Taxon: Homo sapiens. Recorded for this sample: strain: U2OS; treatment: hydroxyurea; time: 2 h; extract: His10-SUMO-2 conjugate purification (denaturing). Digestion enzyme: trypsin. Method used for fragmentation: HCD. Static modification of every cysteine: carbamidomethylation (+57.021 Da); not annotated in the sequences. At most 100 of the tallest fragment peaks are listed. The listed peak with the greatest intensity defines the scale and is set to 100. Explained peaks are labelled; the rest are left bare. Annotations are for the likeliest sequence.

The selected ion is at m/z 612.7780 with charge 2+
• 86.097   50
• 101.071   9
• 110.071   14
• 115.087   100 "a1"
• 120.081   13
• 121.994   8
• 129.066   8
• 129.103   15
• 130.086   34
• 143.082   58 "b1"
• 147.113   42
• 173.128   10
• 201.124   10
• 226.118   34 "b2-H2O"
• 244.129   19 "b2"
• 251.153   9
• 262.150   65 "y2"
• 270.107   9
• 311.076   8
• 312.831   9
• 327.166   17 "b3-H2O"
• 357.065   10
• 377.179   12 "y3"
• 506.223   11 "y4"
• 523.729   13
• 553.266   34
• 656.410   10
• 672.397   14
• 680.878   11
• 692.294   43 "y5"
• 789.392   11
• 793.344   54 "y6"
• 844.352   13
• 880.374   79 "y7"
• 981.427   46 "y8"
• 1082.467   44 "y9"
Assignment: (carb)-VTTSTWEDSR, 0.99
Modifications: carbamylation on the N-terminus
Calculated monoisotopic mass: 1223.5418 Da
Bond coverage: 8 of 9
Protein match: Zinc finger protein 106 (ZNF106, Q9H2Y7)
Position in protein: 1396-1405
Protein's organism: Homo sapiens